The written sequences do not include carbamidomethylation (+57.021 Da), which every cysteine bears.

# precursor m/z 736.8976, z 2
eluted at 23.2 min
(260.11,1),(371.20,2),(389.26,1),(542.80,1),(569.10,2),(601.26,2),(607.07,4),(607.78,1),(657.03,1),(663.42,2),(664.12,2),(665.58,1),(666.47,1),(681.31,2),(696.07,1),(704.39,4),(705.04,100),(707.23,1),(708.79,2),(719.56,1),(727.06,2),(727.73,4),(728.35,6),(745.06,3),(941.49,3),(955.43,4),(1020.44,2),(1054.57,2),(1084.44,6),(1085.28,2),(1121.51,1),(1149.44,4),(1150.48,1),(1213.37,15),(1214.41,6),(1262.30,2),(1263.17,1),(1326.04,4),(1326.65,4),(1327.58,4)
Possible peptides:
1. AAEM(+15.99)LGRPIEELK - 99%
Modifications: oxidation on M4
Calculated mass: 1471.7705 Da
Precursor mass error: +6.9 ppm
Matched intensity: 25%
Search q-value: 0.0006
Protein match: Acetate kinase (ackA, A0A2T5IR71)
Organism: Trichococcus patagoniensis
Neutral mass: 1471.781 Da
Annotation: y2 260.11, y10 2+ 601.26, precursor-H2O 2+ 727.73, y8 941.49, b9 955.43, b10 1084.44, b10 isotope 1085.28, b11 1213.37, b11 isotope 1214.41, b12 1326.65, b12 isotope 1327.58

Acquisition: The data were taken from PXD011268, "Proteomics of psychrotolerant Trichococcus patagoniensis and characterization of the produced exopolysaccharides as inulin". The sample was taken from Trichococcus patagoniensis. Sample conditions: strain: DSM 18806T; material: cells; treatment: growth at 0 °C; extract: French press lysate, in-gel tryptic digest; fraction: gel slice c. Digest: trypsin. For these measurements the instrument was LTQ Orbitrap and fragmentation was done by CID. Fragment m/z values are accurate only to about 0.5.